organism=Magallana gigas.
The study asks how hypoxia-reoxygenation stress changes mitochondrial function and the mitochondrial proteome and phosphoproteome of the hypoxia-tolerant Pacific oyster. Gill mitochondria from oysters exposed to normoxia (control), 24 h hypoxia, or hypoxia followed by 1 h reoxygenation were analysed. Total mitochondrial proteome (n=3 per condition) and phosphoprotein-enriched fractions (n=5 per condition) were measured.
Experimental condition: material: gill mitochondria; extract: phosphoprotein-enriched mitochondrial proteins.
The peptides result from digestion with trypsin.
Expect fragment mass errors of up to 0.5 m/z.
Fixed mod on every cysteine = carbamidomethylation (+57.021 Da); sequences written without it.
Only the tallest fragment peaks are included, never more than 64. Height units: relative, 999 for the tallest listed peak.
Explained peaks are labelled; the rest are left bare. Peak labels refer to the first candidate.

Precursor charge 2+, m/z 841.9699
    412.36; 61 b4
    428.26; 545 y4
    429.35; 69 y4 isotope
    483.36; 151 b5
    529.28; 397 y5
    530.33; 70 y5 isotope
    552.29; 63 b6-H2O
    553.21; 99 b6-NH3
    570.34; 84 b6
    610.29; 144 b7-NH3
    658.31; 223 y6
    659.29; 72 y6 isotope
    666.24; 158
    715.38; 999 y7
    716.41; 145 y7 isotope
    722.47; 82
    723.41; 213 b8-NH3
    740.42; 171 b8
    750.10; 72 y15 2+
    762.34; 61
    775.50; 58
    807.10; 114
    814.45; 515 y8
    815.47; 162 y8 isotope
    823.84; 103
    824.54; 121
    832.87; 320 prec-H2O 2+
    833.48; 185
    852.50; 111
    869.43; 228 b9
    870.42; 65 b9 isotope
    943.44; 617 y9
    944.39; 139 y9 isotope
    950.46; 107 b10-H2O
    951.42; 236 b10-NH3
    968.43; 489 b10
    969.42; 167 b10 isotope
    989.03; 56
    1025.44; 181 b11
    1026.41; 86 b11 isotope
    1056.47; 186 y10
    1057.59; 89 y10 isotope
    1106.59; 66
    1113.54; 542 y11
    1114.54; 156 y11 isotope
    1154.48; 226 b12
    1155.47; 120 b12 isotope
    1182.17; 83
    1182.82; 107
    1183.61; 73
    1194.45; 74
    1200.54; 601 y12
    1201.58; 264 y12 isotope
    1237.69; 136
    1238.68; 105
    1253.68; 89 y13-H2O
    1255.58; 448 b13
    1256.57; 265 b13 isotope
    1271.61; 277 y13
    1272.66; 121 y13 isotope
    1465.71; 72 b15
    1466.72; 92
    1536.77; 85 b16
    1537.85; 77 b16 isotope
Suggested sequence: IANLASGLEVGETPIAK
Certainty: 99%
Lower-ranked matches: none
Mods: none
Elemental formula: C74H127N19O25
Backbone bonds with an ion: 13 of 16
Observed mass: 1681.925 Da